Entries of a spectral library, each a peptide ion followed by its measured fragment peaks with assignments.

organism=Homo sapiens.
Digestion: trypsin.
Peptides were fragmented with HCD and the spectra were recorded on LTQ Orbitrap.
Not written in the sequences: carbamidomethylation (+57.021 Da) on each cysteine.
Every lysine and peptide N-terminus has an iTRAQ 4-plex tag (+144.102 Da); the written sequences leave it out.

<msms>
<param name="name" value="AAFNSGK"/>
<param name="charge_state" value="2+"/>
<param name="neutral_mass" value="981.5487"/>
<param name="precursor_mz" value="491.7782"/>
<mz_array>100.084 101.088 120.081 130.086 141.102 145.108 169.097 174.135 186.124 188.150 202.129 204.134 216.146 228.183 245.172 246.194 259.189 273.168 287.184 291.215 301.186 316.210 344.205 348.236 358.208 392.264 399.221 401.226 406.257 408.224 417.258 434.252 435.269 447.270 470.273 471.256 474.266 482.776 483.270 486.316 496.783 514.311 515.257 531.301 532.285 548.295 549.312 585.310 589.294 590.299 591.301 617.314 635.328 679.353 684.379 696.380 707.350 710.359 750.393 751.423 767.417 820.445 821.429 838.455</mz_array>
<intensity_array>4 13 9 5 13 34 6 4 5 15 7 12 24 4 4 4 4 8 24 48 18 4 14 62 7 30 4 54 42 5 7 22 100 5 5 63 6 20 49 25 7 28 5 5 23 27 83 4 4 8 12 5 7 5 20 62 4 10 6 4 72 6 12 97</intensity_array>
<label>"" "" "Imm-F" "" "" "whole tag" "" "" "" "a1" "" "" "b1" "" "" "" "a2" "" "b2" "y1" "" "" "" "y2" "" "" "" "" "a3" "" "y3-H2O" "b3" "y3" "" "" "" "" "precursor-H2O++" "precursor-NH3++" "" "" "" "" "y4-H2O" "y4-NH3" "b4" "y4" "" "" "" "" "b5-H2O" "b5" "y5-NH3" "" "y5" "" "" "y6-NH3" "" "y6" "" "" ""</label>
</msms>
Estimated confidence: 99%